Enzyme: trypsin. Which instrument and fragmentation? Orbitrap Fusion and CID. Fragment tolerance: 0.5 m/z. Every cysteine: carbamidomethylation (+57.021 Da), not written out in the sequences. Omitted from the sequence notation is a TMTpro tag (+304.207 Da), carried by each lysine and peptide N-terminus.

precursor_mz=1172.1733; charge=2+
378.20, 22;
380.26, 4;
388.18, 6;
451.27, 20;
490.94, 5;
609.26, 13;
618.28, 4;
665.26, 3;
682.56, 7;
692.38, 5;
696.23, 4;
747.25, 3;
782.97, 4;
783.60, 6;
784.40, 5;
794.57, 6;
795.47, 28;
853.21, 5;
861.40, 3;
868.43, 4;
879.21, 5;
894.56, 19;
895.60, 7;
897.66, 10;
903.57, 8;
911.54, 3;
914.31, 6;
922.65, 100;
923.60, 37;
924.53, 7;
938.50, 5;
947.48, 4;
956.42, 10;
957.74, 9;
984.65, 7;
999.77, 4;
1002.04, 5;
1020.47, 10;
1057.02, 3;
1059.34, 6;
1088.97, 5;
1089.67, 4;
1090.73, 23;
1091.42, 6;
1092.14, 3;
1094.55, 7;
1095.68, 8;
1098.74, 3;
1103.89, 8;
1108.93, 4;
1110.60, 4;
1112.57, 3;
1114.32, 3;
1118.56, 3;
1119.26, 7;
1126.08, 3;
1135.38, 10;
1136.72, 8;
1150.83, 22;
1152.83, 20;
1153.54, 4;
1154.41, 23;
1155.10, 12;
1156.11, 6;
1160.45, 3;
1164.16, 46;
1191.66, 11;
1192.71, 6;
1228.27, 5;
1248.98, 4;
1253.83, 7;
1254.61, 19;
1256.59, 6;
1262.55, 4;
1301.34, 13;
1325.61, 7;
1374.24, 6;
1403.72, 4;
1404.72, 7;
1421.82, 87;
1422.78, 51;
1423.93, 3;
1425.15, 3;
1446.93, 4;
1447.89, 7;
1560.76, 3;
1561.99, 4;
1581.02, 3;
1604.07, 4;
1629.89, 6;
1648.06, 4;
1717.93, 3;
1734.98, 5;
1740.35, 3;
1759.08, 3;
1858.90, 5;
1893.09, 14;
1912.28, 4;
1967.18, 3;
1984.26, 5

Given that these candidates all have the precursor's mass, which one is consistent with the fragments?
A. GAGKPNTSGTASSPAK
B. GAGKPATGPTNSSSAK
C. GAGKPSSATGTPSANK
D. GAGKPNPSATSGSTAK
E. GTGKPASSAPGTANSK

Best fit: B

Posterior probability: 0.99
Fragment ions:
y(1) 451.27
y(3) 609.26
y(5) 783.60
a(4) 894.56
y(6) 897.66
b(4) 922.65
b(4) isotope 923.60
y(14) 2+ 956.42
b(6) 1090.73
y(8) 1095.68
y(9) 1152.83
precursor-NH3 2+ 1164.16
b(7) 1191.66
b(7) isotope 1192.71
b(8) 1248.98
y(10) 1253.83
y(12)-H2O 1403.72
y(12)-NH3 1404.72
y(12) 1421.82
y(12) isotope 1422.78
b(10) 1446.93
b(12)-H2O 1629.89
b(12) 1648.06
b(13)-NH3 1717.93
b(13) 1734.98
b(15) 1893.09